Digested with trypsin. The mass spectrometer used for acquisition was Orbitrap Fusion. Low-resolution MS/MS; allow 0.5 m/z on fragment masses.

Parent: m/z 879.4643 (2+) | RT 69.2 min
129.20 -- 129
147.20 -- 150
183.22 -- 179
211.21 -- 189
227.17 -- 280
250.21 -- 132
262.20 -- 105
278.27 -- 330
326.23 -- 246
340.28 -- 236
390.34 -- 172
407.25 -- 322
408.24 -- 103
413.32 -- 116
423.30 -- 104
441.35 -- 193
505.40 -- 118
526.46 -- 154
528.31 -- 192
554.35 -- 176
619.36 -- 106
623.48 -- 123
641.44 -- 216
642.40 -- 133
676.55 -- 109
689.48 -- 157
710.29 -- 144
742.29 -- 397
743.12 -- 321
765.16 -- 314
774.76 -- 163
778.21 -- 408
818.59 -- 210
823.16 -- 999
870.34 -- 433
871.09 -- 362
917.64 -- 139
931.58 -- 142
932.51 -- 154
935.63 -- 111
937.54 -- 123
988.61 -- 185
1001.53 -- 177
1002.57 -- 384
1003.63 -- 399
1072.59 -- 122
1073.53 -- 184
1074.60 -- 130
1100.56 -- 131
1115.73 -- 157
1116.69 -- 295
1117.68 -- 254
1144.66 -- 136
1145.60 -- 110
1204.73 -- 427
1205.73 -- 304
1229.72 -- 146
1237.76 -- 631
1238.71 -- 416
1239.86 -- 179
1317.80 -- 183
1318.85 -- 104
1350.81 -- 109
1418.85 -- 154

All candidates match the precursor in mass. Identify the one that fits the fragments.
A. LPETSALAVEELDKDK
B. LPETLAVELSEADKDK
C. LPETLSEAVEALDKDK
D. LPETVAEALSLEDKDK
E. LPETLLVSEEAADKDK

C - LPETLSEAVEALDKDK. The b and y ions that match come to 13 for A, 14 for B, 20 for C, 12 for D and 14 for E.

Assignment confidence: 99%
Annotation: {"129.20": "y1-H2O", "147.20": "y1", "183.22": "a2", "211.21": "b2", "262.20": "y2", "340.28": "b3", "390.34": "y3", "413.32": "a4", "423.30": "b4-H2O", "441.35": "b4", "505.40": "y4", "526.46": "a5", "554.35": "b5", "623.48": "b6-H2O", "641.44": "b6", "689.48": "y6", "774.76": "y14^2", "818.59": "y7", "823.16": "y15^2", "870.34": "precursor-H2O^2", "917.64": "y8", "988.61": "y9", "1117.68": "y10", "1204.73": "y11", "1205.73": "y11 M+1", "1317.80": "y12", "1318.85": "y12 M+1", "1350.81": "b13-H2O", "1418.85": "y13"}